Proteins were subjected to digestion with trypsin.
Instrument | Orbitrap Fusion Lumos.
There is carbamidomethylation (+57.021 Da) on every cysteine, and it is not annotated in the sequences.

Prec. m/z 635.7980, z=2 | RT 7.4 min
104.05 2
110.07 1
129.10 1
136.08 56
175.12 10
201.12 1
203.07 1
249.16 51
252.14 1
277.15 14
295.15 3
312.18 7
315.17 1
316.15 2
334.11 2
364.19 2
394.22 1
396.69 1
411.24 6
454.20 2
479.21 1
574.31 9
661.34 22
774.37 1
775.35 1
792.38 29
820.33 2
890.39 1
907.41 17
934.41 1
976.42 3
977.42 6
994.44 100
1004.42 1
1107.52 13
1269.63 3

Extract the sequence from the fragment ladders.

The precursor at m/z 635.7980 with charge 2+ has a neutral mass of 1269.581 Da.

y-ion series, C-terminus onward, starting at 19.018 (water plus a proton):
y1 175.12: +156.10 = R
y2 312.18: +137.06 = H
y3 411.24: +99.06 = V
y4 574.31: +163.07 = Y
y5 661.34: +87.03 = S
y6 792.38: +131.04 = M
y7 907.41: +115.03 = D
y8 994.44: +87.03 = S
y9 1107.52: +113.08 = L/I
Final y -> MH+: 163.07 = Y

b ions: N-terminus first, starting mass one proton (1.007):
b2 277.15: +276.14 = maybe L/I + Y; order not shown
b3 364.19: +87.04 = S
b4 479.21: +115.02 = D

This spectrum was matched to YLSDMSYVHR, which has a computed mass of 1269.581 Da. Note that the steps do not separate L from I.

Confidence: almost certain
Fragment matches: [(104.05, "immonium M"), (110.07, "immonium H"), (136.08, "immonium Y"), (175.12, "y1"), (201.12, "int. LS"), (203.07, "int. SD"), (249.16, "a2"), (277.15, "b2"), (295.15, "y2-NH3"), (312.18, "y2"), (316.15, "int. LSD"), (334.11, "int. SDM"), (364.19, "b3"), (394.22, "y3-NH3"), (396.69, "y6 2+"), (411.24, "y3"), (454.20, "y7 2+"), (479.21, "b4"), (574.31, "y4"), (661.34, "y5"), (774.37, "y6-H2O"), (775.35, "y6-NH3"), (792.38, "y6"), (890.39, "y7-NH3"), (907.41, "y7"), (976.42, "y8-H2O"), (977.42, "y8-NH3"), (994.44, "y8"), (1107.52, "y9")]